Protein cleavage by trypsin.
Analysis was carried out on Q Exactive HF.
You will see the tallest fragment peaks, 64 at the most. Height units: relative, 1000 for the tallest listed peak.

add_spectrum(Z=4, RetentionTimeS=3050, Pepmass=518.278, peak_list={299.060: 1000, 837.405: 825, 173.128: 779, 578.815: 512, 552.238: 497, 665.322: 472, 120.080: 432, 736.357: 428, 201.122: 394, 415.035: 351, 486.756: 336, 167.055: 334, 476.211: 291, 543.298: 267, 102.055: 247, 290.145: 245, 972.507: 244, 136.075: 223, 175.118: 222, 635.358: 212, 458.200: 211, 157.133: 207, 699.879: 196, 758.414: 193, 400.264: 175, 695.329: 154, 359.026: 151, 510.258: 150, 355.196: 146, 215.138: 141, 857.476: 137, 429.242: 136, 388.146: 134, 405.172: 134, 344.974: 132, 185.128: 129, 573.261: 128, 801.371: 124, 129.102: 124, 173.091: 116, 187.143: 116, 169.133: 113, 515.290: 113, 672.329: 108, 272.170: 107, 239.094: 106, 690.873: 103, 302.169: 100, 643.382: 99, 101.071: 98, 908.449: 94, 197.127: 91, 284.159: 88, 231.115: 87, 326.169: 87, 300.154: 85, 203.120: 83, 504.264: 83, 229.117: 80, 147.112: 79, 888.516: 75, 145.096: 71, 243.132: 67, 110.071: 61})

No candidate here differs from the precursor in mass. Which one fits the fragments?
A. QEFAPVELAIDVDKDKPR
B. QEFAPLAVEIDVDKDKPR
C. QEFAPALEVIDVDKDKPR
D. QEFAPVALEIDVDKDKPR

Select A (QEFAPVELAIDVDKDKPR).

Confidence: 0.99
Ions assigned: 578.815 = y10 2+, 120.080 = imm. F, 486.756 = y8 2+, 476.211 = b4, 543.298 = y9 2+, 102.055 = imm. E, 972.507 = y8, 175.118 = y1, 635.358 = y11 2+, 458.200 = b4-H2O, 699.879 = y12 2+, 758.414 = y6, 400.264 = y3, 857.476 = y7, 429.242 = y7 2+, 388.146 = b3-NH3, 405.172 = b3, 573.261 = b5, 801.371 = b7, 515.290 = y4, 672.329 = b6, 272.170 = y2, 690.873 = y12-H2O 2+, 643.382 = y5, 101.071 = a1, 326.169 = int PVE, 300.154 = int AID